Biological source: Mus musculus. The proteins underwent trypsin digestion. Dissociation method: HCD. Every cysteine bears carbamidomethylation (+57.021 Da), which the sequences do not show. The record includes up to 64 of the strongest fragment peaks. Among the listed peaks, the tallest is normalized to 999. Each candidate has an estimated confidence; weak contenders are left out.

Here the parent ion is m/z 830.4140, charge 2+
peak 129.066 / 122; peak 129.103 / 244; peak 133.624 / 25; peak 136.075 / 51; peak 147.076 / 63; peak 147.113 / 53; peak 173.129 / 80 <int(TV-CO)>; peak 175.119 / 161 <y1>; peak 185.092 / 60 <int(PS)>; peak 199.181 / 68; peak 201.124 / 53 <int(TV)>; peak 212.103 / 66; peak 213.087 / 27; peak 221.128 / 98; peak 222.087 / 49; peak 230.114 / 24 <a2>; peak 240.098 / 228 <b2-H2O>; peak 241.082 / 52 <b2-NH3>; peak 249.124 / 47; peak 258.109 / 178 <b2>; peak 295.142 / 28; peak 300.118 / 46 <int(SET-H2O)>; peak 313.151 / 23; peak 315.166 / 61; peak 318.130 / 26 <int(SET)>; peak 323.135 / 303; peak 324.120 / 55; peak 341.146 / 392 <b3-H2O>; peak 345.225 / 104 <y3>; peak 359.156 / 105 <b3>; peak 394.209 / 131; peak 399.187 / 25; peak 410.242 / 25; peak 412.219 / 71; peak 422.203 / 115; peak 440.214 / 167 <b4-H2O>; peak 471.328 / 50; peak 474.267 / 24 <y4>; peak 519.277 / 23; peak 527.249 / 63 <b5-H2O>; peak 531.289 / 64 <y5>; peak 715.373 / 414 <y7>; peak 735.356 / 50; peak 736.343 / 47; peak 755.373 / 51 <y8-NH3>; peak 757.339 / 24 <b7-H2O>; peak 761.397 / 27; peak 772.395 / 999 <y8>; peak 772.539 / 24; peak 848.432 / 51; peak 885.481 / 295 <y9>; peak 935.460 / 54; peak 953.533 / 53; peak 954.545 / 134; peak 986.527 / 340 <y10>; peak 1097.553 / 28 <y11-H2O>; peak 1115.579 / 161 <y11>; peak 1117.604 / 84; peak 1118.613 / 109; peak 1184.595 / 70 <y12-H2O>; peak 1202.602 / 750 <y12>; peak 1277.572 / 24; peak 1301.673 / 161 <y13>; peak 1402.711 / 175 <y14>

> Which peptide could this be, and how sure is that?
EQTVSETLGPSGEAVR (firm, 99%)

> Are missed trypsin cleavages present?
None.

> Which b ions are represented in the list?
b2 and b3.

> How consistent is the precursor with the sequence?
From the calculated m/z, 830.4128, an error of +1.4 ppm follows.

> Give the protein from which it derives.
Protein FAM83H (Fam83h, Q148V8), residues 705 to 720.